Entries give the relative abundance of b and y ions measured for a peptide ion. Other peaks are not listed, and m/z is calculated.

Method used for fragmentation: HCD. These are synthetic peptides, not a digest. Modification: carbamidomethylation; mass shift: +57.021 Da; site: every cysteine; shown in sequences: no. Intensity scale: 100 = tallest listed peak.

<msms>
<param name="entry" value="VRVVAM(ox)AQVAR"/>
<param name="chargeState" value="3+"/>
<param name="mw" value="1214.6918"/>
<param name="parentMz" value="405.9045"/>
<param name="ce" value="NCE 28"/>
<m_z>175.119 227.660 246.156 256.177 263.179 272.664 336.697 345.224 346.181 355.245 372.215 381.700 431.234 454.314 473.283 525.351 544.320 558.819 691.356 743.423 762.393 871.482</m_z>
<rel_int>19 1 22 3 6 2 30 64 2 6 5 1 6 19 48 100 72 1 4 11 1 3</rel_int>
<ann>"y1" "b4(2+)" "y2" "b2" "b5(2+)" "y5(2+)" "b6(2+)" "y3" "y6(2+)" "b3" "b7(2+)" "y7(2+)" "y8(2+)" "b4" "y4" "b5" "y5" "y10(2+)" "y6" "b7" "y7" "b8"</ann>
</msms>

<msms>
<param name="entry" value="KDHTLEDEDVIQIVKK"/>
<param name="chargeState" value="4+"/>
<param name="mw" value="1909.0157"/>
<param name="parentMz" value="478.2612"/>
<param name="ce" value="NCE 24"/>
<m_z>147.113 187.642 191.098 241.622 242.126 244.129 244.184 275.208 298.164 308.213 357.885 361.824 362.685 364.755 374.276 381.188 394.847 396.227 414.289 420.198 432.542 439.242 471.803 475.228 476.936 482.236 484.720 487.360 510.619 536.324 542.233 556.305 588.644 591.767 593.838 594.648 595.320 615.419 648.309 658.359 712.339 714.901 724.362 728.503 765.425 768.881 818.415 827.571 839.389 942.598</m_z>
<rel_int>22 1 4 16 3 2 12 20 41 35 1 2 25 41 37 19 1 3 29 15 6 1 12 4 7 9 10 56 10 8 100 1 2 99 24 10 7 58 15 50 12 9 2 11 2 3 2 1 1 1</rel_int>
<ann>"y1" "y3(2+)" "b3(2+)" "b4(2+)" "b6(3+)" "b2" "y4(2+)" "y2" "b5(2+)" "y5(2+)" "y9(3+)" "b9(3+)" "b6(2+)" "y6(2+)" "y3" "b3" "b10(3+)" "y10(3+)" "y7(2+)" "b7(2+)" "b11(3+)" "y11(3+)" "y8(2+)" "b12(3+)" "y12(3+)" "b4" "b8(2+)" "y4" "y13(3+)" "y9(2+)" "b9(2+)" "y14(3+)" "b15(3+)" "b10(2+)" "y10(2+)" "y15(3+)" "b5" "y5" "b11(2+)" "y11(2+)" "b12(2+)" "y12(2+)" "b6" "y6" "y13(2+)" "b13(2+)" "b14(2+)" "y7" "b7" "y8"</ann>
</msms>

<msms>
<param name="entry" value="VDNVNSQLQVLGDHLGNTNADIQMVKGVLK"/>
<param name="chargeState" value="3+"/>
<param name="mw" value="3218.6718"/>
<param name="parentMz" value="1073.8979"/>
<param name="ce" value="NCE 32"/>
<m_z>147.113 215.103 260.197 329.146 359.265 416.287 428.214 542.257 544.382 629.289 643.450 757.348 774.491 794.430 870.432 902.549 919.501 977.015 998.490 1005.525 1015.633 1045.517 1062.068 1097.559 1111.602 1130.660 1175.631 1201.697 1210.643 1232.173 1267.664 1296.202 1315.740 1339.718 1416.788 1446.274 1587.852 1700.936</m_z>
<rel_int>6 24 9 100 2 31 22 8 26 6 9 3 10 2 4 10 13 4 3 24 14 3 20 4 18 7 15 5 3 18 4 6 6 15 4 3 14 3</rel_int>
<ann>"y1" "b2" "y2" "b3" "y3" "y4" "b4" "b5" "y5" "b6" "y6" "b7" "y7" "y15(2+)" "b8" "y8" "y17(2+)" "y18(2+)" "b9" "y19(2+)" "y9" "b20(2+)" "y20(2+)" "b10" "y21(2+)" "y10" "y22(2+)" "y11" "b11" "y23(2+)" "b12" "y24(2+)" "y12" "y25(2+)" "y13" "y27(2+)" "y15" "y16"</ann>
</msms>

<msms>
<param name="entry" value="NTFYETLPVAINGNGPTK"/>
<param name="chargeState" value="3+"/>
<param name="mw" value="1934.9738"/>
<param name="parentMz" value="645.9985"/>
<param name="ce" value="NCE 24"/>
<m_z>147.113 216.098 344.175 363.166 400.717 402.235 436.235 516.278 526.230 534.296 573.299 655.272 687.342 800.426 869.404 871.463 970.532 1067.584 1136.562</m_z>
<rel_int>8 26 4 12 12 7 9 5 4 87 47 4 100 47 11 79 15 33 10</rel_int>
<ann>"y1" "b2" "y7(2+)" "b3" "y8(2+)" "y4" "y9(2+)" "y5" "b4" "y11(2+)" "y6" "b5" "y7" "y8" "b7" "y9" "y10" "y11" "b10"</ann>
</msms>

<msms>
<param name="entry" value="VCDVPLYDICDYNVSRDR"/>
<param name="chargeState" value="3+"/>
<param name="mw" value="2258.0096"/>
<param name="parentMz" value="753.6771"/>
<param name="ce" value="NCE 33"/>
<m_z>175.119 260.106 375.133 455.230 474.202 592.759 649.301 706.815 746.390 788.346 844.888 893.415 909.454 942.949 1000.463 1080.478</m_z>
<rel_int>19 19 59 5 3 3 23 3 2 10 6 100 9 14 23 5</rel_int>
<ann>"y1" "b2" "b3" "y7(2+)" "b4" "y9(2+)" "y10(2+)" "y11(2+)" "y6" "y12(2+)" "y13(2+)" "y14(2+)" "y7" "y15(2+)" "y16(2+)" "y17(2+)"</ann>
</msms>

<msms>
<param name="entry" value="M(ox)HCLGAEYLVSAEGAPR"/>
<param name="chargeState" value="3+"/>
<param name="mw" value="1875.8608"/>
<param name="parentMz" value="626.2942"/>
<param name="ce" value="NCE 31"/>
<m_z>175.119 272.172 285.102 300.659 343.209 343.641 344.175 393.709 400.230 408.162 445.132 450.251 489.694 529.273 546.236 558.216 595.770 600.310 615.238 639.286 686.275 687.342 786.410 815.317 899.495 978.381 1062.558 1091.465 1190.533</m_z>
<rel_int>3 11 4 1 5 2 1 1 41 8 4 1 20 33 8 5 2 33 4 1 10 100 50 48 8 50 2 21 2</rel_int>
<ann>"y1" "y2" "b2" "y6(2+)" "y3" "b6(2+)" "y7(2+)" "y8(2+)" "y4" "b7(2+)" "b3" "y9(2+)" "b8(2+)" "y5" "b9(2+)" "b4" "b10(2+)" "y6" "b5" "b11(2+)" "b6" "y7" "y8" "b7" "y9" "b8" "y10" "b9" "b10"</ann>
</msms>

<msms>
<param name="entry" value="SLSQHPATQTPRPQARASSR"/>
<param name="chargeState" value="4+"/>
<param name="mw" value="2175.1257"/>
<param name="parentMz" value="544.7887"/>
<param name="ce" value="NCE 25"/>
<m_z>201.123 420.220 541.961 553.273 587.647 630.333 659.344 812.437</m_z>
<rel_int>7 2 100 12 27 7 37 4</rel_int>
<ann>"b2" "y4" "y15(3+)" "b5" "y16(3+)" "y17(3+)" "y18(3+)" "y15(2+)"</ann>
</msms>

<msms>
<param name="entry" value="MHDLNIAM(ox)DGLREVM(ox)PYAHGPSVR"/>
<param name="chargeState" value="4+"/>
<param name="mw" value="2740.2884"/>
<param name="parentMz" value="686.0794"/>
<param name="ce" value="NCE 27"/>
<m_z>175.119 269.107 326.680 362.198 384.134 458.272 492.257 497.218 515.294 562.291 565.774 586.937 600.633 611.261 615.308 649.645 652.353 673.324 697.322 711.019 723.390 724.345 743.008 749.033 756.850 762.015 786.728 795.382 806.385 825.070 842.933 870.757 879.902 886.453 900.446 973.964 983.506 1009.483 1045.479 1057.444 1066.025 1123.046</m_z>
<rel_int>11 100 19 7 27 13 16 9 37 33 4 5 2 10 3 6 29 14 2 11 19 9 6 24 3 3 21 4 8 75 9 10 18 6 5 8 17 14 5 5 2 5</rel_int>
<ann>"y1" "b2" "y6(2+)" "y7(2+)" "b3" "y4" "y9(2+)" "b4" "y5" "y15(3+)" "y10(2+)" "b15(3+)" "y16(3+)" "b5" "y11(2+)" "y17(3+)" "y6" "y18(3+)" "b18(3+)" "y19(3+)" "y7" "b6" "b19(3+)" "y20(3+)" "b13(2+)" "b20(3+)" "y21(3+)" "b7" "b14(2+)" "y22(3+)" "y15(2+)" "y23(3+)" "b15(2+)" "y8" "y16(2+)" "y17(2+)" "y9" "y18(2+)" "b18(2+)" "b9" "y19(2+)" "y20(2+)"</ann>
</msms>

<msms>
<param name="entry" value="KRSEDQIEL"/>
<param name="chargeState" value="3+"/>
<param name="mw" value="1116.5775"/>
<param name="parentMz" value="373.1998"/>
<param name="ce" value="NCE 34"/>
<m_z>132.102 143.105 251.143 261.145 285.203 308.656 372.235 372.685 429.227 493.749 501.278 502.287 616.305 617.314 744.363 746.357 857.448</m_z>
<rel_int>100 1 4 2 4 27 1 43 7 1 14 4 39 10 57 5 4</rel_int>
<ann>"y1" "b2(2+)" "b4(2+)" "y2" "b2" "b5(2+)" "b3" "b6(2+)" "b7(2+)" "b8(2+)" "b4" "y4" "b5" "y5" "b6" "y6" "b7"</ann>
</msms>

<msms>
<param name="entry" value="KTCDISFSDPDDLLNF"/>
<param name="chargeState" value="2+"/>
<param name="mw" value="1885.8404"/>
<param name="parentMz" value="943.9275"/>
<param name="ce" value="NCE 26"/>
<m_z>166.086 230.150 280.129 390.181 393.213 505.208 506.297 618.292 621.324 691.282 705.324 747.824 804.367 833.404 852.392 861.388 939.424 948.431 1035.463 1054.451 1182.531 1266.531 1269.563 1381.558 1494.642 1607.726</m_z>
<rel_int>11 3 100 5 26 7 5 56 4 72 22 75 51 47 48 28 29 10 8 81 6 7 9 17 16 6</rel_int>
<ann>"y1" "b2" "y2" "b3" "y3" "b4" "y4" "b5" "y5" "b12(2+)" "b6" "b13(2+)" "b14(2+)" "y7" "b7" "b15(2+)" "b8" "y8" "y9" "b9" "y10" "b11" "y11" "b12" "b13" "b14"</ann>
</msms>

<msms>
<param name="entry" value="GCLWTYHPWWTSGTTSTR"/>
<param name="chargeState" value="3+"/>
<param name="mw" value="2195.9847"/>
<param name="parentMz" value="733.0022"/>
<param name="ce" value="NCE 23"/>
<m_z>175.119 218.059 331.143 363.199 405.701 464.246 498.741 517.223 565.294 601.266 618.270 622.315 640.307 694.306 708.836 709.348 744.830 788.346 790.368 810.395 840.892 867.380 918.393 933.932 990.474 996.474 1201.525 1279.607 1387.604</m_z>
<rel_int>1 45 23 1 3 2 2 8 4 1 4 10 8 3 8 20 4 1 13 13 47 1 3 100 62 4 3 7 1</rel_int>
<ann>"y1" "b2" "b3" "y3" "y8(2+)" "y4" "y9(2+)" "b4" "y5" "b9(2+)" "b5" "y6" "y11(2+)" "b10(2+)" "y12(2+)" "y7" "b11(2+)" "b12(2+)" "y13(2+)" "y8" "y14(2+)" "b14(2+)" "b7" "y15(2+)" "y16(2+)" "y9" "b9" "y11" "b10"</ann>
</msms>

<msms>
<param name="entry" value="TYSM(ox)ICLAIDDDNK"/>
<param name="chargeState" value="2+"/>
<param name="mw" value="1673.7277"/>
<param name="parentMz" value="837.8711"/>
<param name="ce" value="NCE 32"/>
<m_z>147.113 261.156 265.118 352.150 376.183 491.210 499.186 606.237 719.321 790.358 903.442 1063.472 1176.557 1410.624</m_z>
<rel_int>16 46 33 18 24 41 17 68 59 78 54 100 61 21</rel_int>
<ann>"y1" "y2" "b2" "b3" "y3" "y4" "b4" "y5" "y6" "y7" "y8" "y9" "y10" "y12"</ann>
</msms>

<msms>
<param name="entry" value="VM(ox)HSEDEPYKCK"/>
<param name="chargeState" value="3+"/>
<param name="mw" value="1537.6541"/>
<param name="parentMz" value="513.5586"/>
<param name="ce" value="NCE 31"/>
<m_z>147.113 247.111 299.655 300.626 307.143 348.181 358.139 384.170 412.702 422.661 435.238 471.187 471.202 534.737 578.253 598.302 600.245 646.782 695.354 696.782 715.272 720.300 824.397 844.314 939.424 1068.467 1104.430 1155.499</m_z>
<rel_int>4 12 1 2 22 60 10 5 10 4 13 5 5 2 25 15 4 100 39 1 23 14 4 13 3 3 1 6</rel_int>
<ann>"y1" "b2" "y4(2+)" "b5(2+)" "y2" "y5(2+)" "b6(2+)" "b3" "y6(2+)" "b7(2+)" "y3" "b8(2+)" "b4" "y8(2+)" "y9(2+)" "y4" "b5" "y10(2+)" "y5" "b11(2+)" "b6" "y11(2+)" "y6" "b7" "y7" "y8" "b9" "y9"</ann>
</msms>

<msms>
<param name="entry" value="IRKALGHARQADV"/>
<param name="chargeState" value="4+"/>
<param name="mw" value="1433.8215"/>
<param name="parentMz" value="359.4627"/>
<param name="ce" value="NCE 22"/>
<m_z>118.086 199.647 233.113 235.166 259.501 270.192 291.708 335.214 377.900 388.748 398.287 398.707 401.579 424.267 427.217 439.921 441.253 469.325 483.759 502.317 519.278 566.346 582.409 588.310 601.865 639.430 659.347</m_z>
<rel_int>4 1 1 1 1 1 1 1 3 4 1 1 7 1 1 100 1 1 1 1 1 1 1 1 1 1 1</rel_int>
<ann>"y1" "b3(2+)" "y2" "b4(2+)" "b7(3+)" "b2" "b5(2+)" "b9(3+)" "b10(3+)" "b7(2+)" "b3" "y7(2+)" "b11(3+)" "b8(2+)" "y8(2+)" "b12(3+)" "y12(3+)" "b4" "y9(2+)" "b9(2+)" "y10(2+)" "b10(2+)" "b5" "y5" "b11(2+)" "b6" "y6"</ann>
</msms>